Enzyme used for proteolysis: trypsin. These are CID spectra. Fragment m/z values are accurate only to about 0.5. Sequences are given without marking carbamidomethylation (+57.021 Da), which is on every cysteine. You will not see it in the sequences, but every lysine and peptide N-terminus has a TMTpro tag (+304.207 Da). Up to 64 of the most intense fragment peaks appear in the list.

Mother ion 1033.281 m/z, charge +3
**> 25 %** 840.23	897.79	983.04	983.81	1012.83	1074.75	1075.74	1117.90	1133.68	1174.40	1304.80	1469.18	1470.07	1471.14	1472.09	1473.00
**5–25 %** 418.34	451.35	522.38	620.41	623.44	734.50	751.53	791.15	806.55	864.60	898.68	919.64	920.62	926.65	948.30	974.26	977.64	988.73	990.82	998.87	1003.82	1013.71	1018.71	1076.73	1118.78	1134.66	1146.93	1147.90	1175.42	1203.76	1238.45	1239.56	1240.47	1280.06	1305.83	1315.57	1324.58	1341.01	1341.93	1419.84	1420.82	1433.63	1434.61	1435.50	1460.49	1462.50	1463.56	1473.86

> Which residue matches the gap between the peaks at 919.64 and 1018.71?
The peaks are 99.07 apart, matching valine (V) with residue mass 99.07.

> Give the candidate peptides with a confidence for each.
ISDSVLVDIKDTEPLIQTAK
Assignment confidence: firm, 99%
Runners-up: none in contention

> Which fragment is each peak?
- y1, 451.35
- y2, 522.38
- y3, 623.44
- y4, 751.53
- y5, 864.60
- y6, 977.64
- y7, 1074.75
- y8, 1203.76
- y9, 1304.80
- y10, 1419.84
- y11^2, 926.65
- y12^2, 983.04
- y15^2, 1146.93
- y19^2, 1341.01
- b1, 418.34
- b3, 620.41
- b5, 806.55
- b6, 919.64
- b7, 1018.71
- b8, 1133.68
- b10^2, 840.23
- b11^2, 897.79
- b12^2, 948.30
- b13^2, 1012.83
- b15^2, 1117.90
- b16^2, 1174.40
- b17^2, 1238.45
- b19^2, 1324.58
- y4-17, 734.50
- y12-18^2, 974.26
- b13-18^2, 1003.82
- b18-18^2, 1280.06
- b6 13C, 920.62
- y7 13C, 1075.74
- b8 13C, 1134.66
- y9 13C, 1305.83
- y10 13C, 1420.82

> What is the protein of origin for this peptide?
T-complex protein 1 subunit epsilon (CCT5, P48643), residues 151 to 170.